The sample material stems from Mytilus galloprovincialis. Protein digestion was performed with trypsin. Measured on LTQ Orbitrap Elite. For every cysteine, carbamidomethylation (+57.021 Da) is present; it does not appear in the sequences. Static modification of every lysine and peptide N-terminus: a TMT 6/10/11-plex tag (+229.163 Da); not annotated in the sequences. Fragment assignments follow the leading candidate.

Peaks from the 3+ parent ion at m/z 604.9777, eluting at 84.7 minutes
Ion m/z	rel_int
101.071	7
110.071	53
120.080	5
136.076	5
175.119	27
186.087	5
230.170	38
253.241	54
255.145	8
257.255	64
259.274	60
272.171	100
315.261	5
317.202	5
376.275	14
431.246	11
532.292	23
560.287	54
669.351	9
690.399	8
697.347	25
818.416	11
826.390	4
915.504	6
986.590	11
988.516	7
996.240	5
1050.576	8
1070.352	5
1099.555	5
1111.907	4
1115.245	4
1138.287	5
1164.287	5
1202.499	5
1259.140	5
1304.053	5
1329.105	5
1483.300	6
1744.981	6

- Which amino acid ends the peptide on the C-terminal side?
  Arginine (R).

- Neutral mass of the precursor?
  Mass (neutral) 1811.911 Da, computed as (m/z − 1.00728) × 3.

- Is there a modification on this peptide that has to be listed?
  No, there is none to report.

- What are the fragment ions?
  175.12,y1
272.17,y2
818.42,y7
988.52,y9
317.20,b1
431.25,b2
560.29,b3
697.35,b4
255.15,y2-NH3
1099.56,y10-NH3
532.29,a3
669.35,a4
186.09,int(QG)
101.07,imm. Q
110.07,imm. H
120.08,imm. F
230.17,tag ion

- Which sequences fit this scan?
  SNEHQGIGFLNDPR
Chance of being right: 99%

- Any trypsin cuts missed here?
  Zero.

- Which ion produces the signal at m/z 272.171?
  Ion: y2. m/z: 272.171. Corresponds to the last 2 residues (PR), charge 1+.

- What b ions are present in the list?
  b1, b2, b3 and b4.

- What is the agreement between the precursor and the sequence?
  Using the theoretical m/z of 604.9779, one obtains an error of -0.3 ppm.